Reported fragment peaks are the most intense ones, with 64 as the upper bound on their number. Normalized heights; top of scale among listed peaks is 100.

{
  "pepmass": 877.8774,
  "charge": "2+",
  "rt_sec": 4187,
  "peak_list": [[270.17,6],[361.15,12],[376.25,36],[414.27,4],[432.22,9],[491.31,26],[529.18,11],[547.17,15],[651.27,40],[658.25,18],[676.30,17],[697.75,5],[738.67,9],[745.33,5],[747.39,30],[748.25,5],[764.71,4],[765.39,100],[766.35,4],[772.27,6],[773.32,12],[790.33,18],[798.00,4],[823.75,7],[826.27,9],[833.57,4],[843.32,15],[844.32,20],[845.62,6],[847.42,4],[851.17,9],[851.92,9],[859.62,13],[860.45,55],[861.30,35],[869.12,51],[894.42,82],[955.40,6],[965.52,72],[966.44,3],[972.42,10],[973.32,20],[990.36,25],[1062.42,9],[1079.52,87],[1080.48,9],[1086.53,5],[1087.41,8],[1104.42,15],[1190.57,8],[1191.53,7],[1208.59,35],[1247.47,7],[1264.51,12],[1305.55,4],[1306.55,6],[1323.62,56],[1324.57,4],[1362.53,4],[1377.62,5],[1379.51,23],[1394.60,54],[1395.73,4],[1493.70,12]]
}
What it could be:
1. TC(+57.02)VADENAENC(+57.02)DK(+229.16): 99%
Elemental formula: C65[13C]4H112N19[15N]O29S2 | Theoretical neutral mass: 1753.7450 Da | Error: -2.7 ppm | Share of listed intensity explained: 84% | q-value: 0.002 | From protein: Albumin (Alb, P02770) | Protein positions: 76-88
Fragment assignments: y1 at 376.25 | y2 at 491.31 | y3 at 651.27 | y4 at 765.39 | y5 at 894.42 | y6 at 965.52 | y7 at 1079.52 | y8 at 1208.59 | y9 at 1323.62 | y10 at 1394.60 | y10^2 at 697.75 | y11 at 1493.70 | b3 at 361.15 | b4 at 432.22 | b5 at 547.17 | b6 at 676.30 | b7 at 790.33 | b9 at 990.36 | b10 at 1104.42 | b11 at 1264.51 | b12 at 1379.51 | y7-17 at 1062.42 | y8-18 at 1190.57 | y9-18 at 1305.55 | y9-17 at 1306.55 | y10-17 at 1377.62 | b4-18 at 414.27 | b5-18 at 529.18 | b6-18 at 658.25 | b7-18 at 772.27 | b7-17 at 773.32 | b8-18 at 843.32 | b8-17 at 844.32 | b9-18 at 972.42 | b9-17 at 973.32 | b10-18 at 1086.53 | b10-17 at 1087.41 | b11-17 at 1247.47 | b12-17 at 1362.53 | y11^2 or y4-18 at 747.39 | parent-18^2 at 869.12 | y4 M+1 at 766.35 | y6 M+1 at 966.44 | y7 M+1 at 1080.48 | y9 M+1 at 1324.57 | y10 M+1 at 1395.73

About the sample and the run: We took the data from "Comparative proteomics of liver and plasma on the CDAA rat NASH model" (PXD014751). The biological material was derived from Rattus norvegicus. Recorded for this sample: strain: Han Wistar (RjHan:WI); time: 12 weeks on diet; diet: CDAA and CSAA animals mixed in one TMT plex. The protease here was trypsin. The instrument in this experiment was Orbitrap Fusion Lumos; ions were fragmented by CID. Fragment tolerance: 0.5 m/z.